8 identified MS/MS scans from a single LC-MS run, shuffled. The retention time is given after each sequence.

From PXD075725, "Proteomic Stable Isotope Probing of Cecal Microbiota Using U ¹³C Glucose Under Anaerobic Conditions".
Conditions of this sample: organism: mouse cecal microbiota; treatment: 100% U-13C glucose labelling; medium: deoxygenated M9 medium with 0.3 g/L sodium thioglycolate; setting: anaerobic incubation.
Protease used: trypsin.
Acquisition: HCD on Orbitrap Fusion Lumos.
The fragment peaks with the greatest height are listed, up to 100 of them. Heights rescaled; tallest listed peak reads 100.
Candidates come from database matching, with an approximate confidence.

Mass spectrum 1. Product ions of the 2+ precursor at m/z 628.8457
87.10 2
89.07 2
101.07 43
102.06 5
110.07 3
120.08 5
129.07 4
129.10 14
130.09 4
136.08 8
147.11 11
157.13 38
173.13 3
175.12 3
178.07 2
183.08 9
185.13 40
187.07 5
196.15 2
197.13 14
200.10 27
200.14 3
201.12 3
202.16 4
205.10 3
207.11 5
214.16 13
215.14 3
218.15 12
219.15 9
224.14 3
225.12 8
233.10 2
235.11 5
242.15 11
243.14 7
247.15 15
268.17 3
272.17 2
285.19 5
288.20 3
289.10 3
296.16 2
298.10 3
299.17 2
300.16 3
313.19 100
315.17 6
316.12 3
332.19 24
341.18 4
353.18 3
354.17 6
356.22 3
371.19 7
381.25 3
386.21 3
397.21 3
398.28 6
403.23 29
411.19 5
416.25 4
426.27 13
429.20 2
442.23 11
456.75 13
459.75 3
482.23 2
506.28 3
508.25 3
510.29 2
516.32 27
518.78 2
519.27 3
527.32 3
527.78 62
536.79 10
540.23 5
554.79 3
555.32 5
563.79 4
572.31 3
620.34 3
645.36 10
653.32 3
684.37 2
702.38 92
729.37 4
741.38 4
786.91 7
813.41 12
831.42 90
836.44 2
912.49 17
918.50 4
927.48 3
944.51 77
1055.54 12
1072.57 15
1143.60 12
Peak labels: b3+ = 313.19, y7+ = 702.38, y8+ = 831.42, y9+ = 944.51, y10-H2O++ = 527.78, immonium Q = 101.07, b2+ = 185.13, a2+ = 157.13, y4+ = 403.23, y5+ = 516.32, int AQ = 200.10, y3+ = 332.19, y10+ = 1072.57, y1-H2O+ = 129.10, b4+ = 426.27, int QL-CO = 214.16, y8-H2O+ = 813.41, y11+ = 1143.60, y10-NH3+ = 1055.54, y2+ = 218.15, int QL = 242.15, int AQLE = 442.23, y1+ = 147.11, y10++ = 536.79, y6+ = 645.36, int LE-H2O = 225.12, int LE = 243.14, int QLE = 371.19, a4+ = 398.28, y3-NH3+ = 315.17, immonium E = 102.06, b5+ = 555.32, int EG = 187.07, a3+ = 285.19, y11-NH3++ = 563.79, y1-NH3+ = 130.09, b7+ = 741.38, y2-H2O+ = 200.14, int EGE-H2O = 298.10, int EGE = 316.12, y11++ = 572.31, y4-NH3+ = 386.21, int LEG = 300.16, y9-NH3+ = 927.48, int LE-CO = 215.14, y2-NH3+ = 201.12, int QLE-H2O = 353.18, a5+ = 527.32, prec-NH3++ = 620.34, b3-NH3+ = 296.16, int LAN = 299.17, y7-H2O+ = 684.37, int LEGE = 429.20
Candidate sequences: {"IAQLEGELANAK": "near certain"}
RT: 30.0 min

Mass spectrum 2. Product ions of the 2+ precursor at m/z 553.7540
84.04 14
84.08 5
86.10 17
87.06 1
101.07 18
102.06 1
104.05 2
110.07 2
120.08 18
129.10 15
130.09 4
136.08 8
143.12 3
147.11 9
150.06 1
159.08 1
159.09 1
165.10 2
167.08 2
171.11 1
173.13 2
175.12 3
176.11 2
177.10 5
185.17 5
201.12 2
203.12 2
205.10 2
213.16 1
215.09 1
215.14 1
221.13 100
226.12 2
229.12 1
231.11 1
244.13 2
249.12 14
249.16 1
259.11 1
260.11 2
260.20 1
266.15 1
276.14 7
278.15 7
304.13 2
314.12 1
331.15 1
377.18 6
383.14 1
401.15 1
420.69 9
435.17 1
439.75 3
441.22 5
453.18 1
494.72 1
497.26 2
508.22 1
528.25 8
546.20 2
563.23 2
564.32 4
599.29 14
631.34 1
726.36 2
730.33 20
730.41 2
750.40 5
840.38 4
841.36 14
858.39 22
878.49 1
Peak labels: a2+ = 221.13, y7+ = 858.39, y6+ = 730.33, immonium Q = 101.07, immonium F = 120.08, y1-H2O+ = 129.10, b2+ = 249.12, y7-NH3+ = 841.36, immonium Q-NH3 = 84.04, y5+ = 599.29, y1+ = 147.11, y7-H2O++ = 420.69, y4+ = 528.25, immonium Y = 136.08, int FQ = 276.14, y2+ = 278.15, b3+ = 377.18, y3+ = 441.22, immonium K-NH3 = 84.08, y1-NH3+ = 130.09, y7-H2O+ = 840.38, immonium M = 104.05, int QM = 260.11, b4+ = 508.22, int MASY = 453.18, y8-NH3++ = 494.72, int AS = 159.08, b2-H2O+ = 231.11, int QMA = 331.15
Candidate sequences: {"TFQMASYMK": "near certain"}
RT: 35.6 min

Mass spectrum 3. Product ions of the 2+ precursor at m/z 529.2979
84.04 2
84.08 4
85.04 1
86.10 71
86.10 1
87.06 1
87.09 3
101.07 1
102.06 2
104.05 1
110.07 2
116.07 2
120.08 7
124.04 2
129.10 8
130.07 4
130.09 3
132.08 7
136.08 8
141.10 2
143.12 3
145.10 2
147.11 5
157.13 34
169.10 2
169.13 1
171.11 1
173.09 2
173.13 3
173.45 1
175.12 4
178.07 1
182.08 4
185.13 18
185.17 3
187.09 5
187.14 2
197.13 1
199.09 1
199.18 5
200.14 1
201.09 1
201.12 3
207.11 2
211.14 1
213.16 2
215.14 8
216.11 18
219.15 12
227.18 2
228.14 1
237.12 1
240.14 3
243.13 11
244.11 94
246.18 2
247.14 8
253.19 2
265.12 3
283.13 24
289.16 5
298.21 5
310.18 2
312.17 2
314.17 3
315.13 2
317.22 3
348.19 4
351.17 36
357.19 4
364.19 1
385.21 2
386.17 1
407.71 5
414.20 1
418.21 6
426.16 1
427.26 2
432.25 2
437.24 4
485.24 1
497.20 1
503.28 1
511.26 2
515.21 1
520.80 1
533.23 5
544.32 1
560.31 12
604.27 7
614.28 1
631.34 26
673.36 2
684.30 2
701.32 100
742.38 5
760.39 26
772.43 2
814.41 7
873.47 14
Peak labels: immonium L/I = 86.10, a2+ = 157.13, y7+ = 631.34, y8+ = 760.39, b2+ = 185.13, y9+ = 873.47, y6+ = 560.31, y1-H2O+ = 129.10, y1+ = 147.11, b3+ = 298.21, y8-H2O+ = 742.38, immonium K-NH3 = 84.08, y9++ = 437.24, y3+ = 317.22, y1-NH3+ = 130.09, int IEA = 314.17, immonium E-H2O = 84.04, int AGAD = 315.13, y2+ = 246.18, b4+ = 427.26, immonium E = 102.06, y4+ = 432.25, y5+ = 503.28
Candidate sequences: {"ALIEAGADAVK": "near certain"}
Apparently also in the isolation window: GWIPADENR, 2+, precursor 529.26. Ions: y1+ = 175.12, b2+ = 244.11, y2+ = 289.16, b3+ = 357.19, y3+ = 418.21, y4+ = 533.23, y5+ = 604.27, y6+ = 701.32, y7+ = 814.41
RT: 23.5 min

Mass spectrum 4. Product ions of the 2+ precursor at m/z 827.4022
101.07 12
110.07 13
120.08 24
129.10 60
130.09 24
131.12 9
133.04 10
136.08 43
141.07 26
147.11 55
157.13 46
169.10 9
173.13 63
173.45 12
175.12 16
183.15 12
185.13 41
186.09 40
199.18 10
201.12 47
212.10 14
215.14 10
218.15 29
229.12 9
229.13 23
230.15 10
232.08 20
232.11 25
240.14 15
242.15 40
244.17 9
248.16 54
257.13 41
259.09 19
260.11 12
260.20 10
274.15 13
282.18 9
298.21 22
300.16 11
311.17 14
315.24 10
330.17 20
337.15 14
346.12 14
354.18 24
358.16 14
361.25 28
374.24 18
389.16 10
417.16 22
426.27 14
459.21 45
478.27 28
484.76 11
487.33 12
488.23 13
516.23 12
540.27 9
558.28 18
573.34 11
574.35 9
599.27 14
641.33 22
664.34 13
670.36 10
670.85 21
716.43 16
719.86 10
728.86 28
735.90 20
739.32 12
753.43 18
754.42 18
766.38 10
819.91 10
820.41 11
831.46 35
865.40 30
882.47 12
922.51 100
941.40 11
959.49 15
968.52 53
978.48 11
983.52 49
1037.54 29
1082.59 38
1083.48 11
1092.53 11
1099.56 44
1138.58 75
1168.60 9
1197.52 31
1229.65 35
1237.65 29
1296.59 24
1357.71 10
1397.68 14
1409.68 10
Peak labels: y8+ = 922.51, y10+ = 1138.58, y1-H2O+ = 129.10, y1+ = 147.11, immonium Y = 136.08, b4+ = 257.13, b3+ = 186.09, y9+ = 1037.54, y11+ = 1237.65, y4+ = 478.27, y1-NH3+ = 130.09, a4+ = 229.13, y5+ = 641.33, b5+ = 417.16, y6+ = 754.42, b7-H2O+ = 599.27, y12+ = 1397.68, a6+ = 488.23, b6+ = 516.23, a5+ = 389.16, immonium C(cam) = 133.04, y2+ = 260.20, int PAL = 282.18
Candidate sequences: {"GGAAC[Carbamidomethyl]VTDPALYSMLK": "near certain"}
Apparently also in the isolation window: ALLQFVTEHEIGVAK, 2+, precursor 827.96. Ions: b2+ = 185.13, y2+ = 218.15, b3+ = 298.21, y4+ = 374.24, b4+ = 426.27, y5+ = 487.33, b5+ = 573.34, y7+ = 753.43, y8+ = 882.47, y9+ = 983.52, y10+ = 1082.59, b10+ = 1168.60, y11+ = 1229.65, y12+ = 1357.71
RT: 59.2 min

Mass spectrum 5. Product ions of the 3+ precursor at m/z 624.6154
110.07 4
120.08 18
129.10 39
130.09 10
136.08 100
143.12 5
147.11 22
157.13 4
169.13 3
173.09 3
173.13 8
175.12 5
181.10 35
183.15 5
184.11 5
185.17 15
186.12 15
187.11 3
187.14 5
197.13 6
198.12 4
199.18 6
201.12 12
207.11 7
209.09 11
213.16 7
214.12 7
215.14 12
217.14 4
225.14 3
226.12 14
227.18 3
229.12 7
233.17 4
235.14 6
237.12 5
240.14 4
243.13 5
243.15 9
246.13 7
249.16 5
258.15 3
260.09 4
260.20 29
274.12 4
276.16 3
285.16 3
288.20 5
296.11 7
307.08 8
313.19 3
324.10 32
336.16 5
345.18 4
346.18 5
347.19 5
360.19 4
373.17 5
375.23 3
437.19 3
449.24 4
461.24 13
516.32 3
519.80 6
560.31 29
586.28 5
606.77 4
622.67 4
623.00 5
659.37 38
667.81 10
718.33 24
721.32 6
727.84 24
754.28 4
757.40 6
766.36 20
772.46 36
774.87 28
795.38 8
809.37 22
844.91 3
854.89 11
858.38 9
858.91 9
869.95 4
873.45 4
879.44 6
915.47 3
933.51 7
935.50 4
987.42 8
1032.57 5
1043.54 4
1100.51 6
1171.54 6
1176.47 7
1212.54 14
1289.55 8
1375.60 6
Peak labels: immonium Y = 136.08, y1-H2O+ = 129.10, b2+ = 324.10, y2+ = 260.20, y13++ = 774.87, y12++ = 718.33, y1+ = 147.11, y13-NH3++ = 766.36, y14++ = 854.89, y11++ = 667.81, y1-NH3+ = 130.09, y7+ = 858.38, y8+ = 987.42, a2+ = 296.11, y10+ = 1171.54, y6+ = 721.32, y9+ = 1100.51, int TYA = 336.16, y10++ = 586.28, int ITYA = 449.24, immonium H = 110.07, b3+ = 437.19, y3+ = 375.23
Candidate sequences: {"YC[Carbamidomethyl]ITYALEHC[Carbamidomethyl]ADDIK": "near certain"}
RT: 52.3 min

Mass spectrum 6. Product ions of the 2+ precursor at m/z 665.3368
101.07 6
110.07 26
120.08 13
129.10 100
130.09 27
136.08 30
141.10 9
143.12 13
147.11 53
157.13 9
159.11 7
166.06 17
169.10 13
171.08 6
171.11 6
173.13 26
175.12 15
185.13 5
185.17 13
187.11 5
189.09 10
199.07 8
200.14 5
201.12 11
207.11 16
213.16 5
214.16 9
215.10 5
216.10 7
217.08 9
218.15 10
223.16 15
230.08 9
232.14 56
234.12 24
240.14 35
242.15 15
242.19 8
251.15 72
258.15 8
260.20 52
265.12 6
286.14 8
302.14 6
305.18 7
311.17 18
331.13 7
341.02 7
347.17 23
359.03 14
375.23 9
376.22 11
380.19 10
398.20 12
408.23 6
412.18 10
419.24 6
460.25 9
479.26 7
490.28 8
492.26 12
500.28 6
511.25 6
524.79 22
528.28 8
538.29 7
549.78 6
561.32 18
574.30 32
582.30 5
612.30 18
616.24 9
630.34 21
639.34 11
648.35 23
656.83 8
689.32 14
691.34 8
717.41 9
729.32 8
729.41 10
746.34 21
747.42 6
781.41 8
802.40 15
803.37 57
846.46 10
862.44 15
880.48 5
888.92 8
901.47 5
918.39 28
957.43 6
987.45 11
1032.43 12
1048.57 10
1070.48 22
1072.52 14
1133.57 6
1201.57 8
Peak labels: y1-H2O+ = 129.10, y1+ = 147.11, y2+ = 260.20, b2-H2O+ = 240.14, immonium Y = 136.08, y1-NH3+ = 130.09, b9+ = 1070.48, y6+ = 802.40, y9+ = 1072.52, y5+ = 639.34, b4-NH3+ = 412.18, y3+ = 375.23, b5+ = 528.28, y10+ = 1201.57, y2-H2O+ = 242.19, b6+ = 691.34, prec-NH3++ = 656.83, b2+ = 258.15, y4+ = 538.29, b5-NH3+ = 511.25, a5+ = 500.28, y7+ = 901.47
Candidate sequences: {"KEGNVYTYDLK": "near certain"}
RT: 17.7 min

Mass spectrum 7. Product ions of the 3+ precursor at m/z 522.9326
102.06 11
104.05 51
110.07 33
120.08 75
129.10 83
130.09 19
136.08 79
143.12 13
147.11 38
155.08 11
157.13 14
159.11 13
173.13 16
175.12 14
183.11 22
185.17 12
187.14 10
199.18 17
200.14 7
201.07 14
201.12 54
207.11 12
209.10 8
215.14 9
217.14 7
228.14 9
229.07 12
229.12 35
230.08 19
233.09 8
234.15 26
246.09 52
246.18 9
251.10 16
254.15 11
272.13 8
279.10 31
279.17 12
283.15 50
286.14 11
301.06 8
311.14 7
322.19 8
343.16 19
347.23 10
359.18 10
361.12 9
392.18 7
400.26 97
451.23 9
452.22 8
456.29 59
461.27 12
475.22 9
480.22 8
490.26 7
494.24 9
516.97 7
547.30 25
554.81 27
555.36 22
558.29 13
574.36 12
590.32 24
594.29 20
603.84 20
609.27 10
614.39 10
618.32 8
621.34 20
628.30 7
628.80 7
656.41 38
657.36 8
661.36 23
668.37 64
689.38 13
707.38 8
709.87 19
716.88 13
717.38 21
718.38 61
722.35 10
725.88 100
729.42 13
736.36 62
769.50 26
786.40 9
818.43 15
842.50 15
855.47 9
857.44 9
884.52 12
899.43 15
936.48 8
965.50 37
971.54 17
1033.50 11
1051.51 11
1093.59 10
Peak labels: y1-H2O+ = 129.10, immonium F = 120.08, y12++ = 718.38, b2+ = 246.09, immonium M = 104.05, y1+ = 147.11, y8+ = 965.50, y2+ = 234.15, y9++ = 547.30, y11++ = 661.36, y10++ = 603.84, int NDI = 343.16, y1-NH3+ = 130.09, y12-NH3++ = 709.87, y7+ = 818.43, y6+ = 689.38, y4+ = 461.27, b2-NH3+ = 229.07, y5-NH3++ = 279.17, y5+ = 574.36, immonium E = 102.06, y9+ = 1093.59, y3+ = 347.23, b3+ = 361.12
Candidate sequences: {"MNDIKFEDLNLSK": "near certain"}
Apparently also in the isolation window: IDGVAHELDTIPGVK, 3+, precursor 521.95. Ions: b2+ = 229.12, y2+ = 246.18, b3+ = 286.14, y4+ = 400.26, y6+ = 614.39, b7+ = 722.35, y7+ = 729.42, y8+ = 842.50, y9+ = 971.54, b10+ = 1051.51
RT: 44.5 min

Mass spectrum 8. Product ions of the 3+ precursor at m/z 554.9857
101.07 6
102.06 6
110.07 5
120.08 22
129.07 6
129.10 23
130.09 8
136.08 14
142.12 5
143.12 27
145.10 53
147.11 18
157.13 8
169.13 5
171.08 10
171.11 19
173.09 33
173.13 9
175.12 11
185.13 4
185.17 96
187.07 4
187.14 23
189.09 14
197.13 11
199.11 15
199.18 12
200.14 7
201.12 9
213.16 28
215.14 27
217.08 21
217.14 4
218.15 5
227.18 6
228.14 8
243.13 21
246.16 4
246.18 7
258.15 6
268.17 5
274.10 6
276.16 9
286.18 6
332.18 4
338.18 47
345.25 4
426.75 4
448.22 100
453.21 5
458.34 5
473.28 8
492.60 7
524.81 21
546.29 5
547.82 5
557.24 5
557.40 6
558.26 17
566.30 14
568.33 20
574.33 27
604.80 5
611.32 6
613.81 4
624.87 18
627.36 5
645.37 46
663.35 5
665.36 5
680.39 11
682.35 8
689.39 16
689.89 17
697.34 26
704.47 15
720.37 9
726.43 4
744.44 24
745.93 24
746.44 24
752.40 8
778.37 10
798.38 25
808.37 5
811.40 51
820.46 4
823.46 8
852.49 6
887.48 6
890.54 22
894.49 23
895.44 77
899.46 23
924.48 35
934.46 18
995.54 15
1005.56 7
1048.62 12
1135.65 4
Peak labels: a2+ = 145.10, b2+ = 173.09, y13++ iso1 = 746.44, y13++ = 745.93, y1-H2O+ = 129.10, y9++ = 524.81, y10++ = 568.33, y1+ = 147.11, y11++ = 624.87, y12++ iso1 = 689.89, y12++ = 689.39, y9+ = 1048.62, y12-H2O++ = 680.39, y2+ = 276.16, y1-NH3+ = 130.09, immonium Q = 101.07, b3+ = 286.18, immonium E = 102.06, y7+ = 852.49, y2-H2O+ = 258.15, b3-H2O+ = 268.17, immonium H = 110.07, y7++ = 426.75, y10+ = 1135.65
Candidate sequences: {"TALELSPVHQVLVEK": "near certain"}
Apparently also in the isolation window: TDGEFVLVVK, 2+, precursor 553.81. Ions: b2+ = 217.08, y2+ = 246.18, b3+ = 274.10, y3+ = 345.25, y4+ = 458.34, y5+ = 557.40, y6+ = 704.47, y8+ = 890.54, y9+ = 1005.56
RT: 43.8 min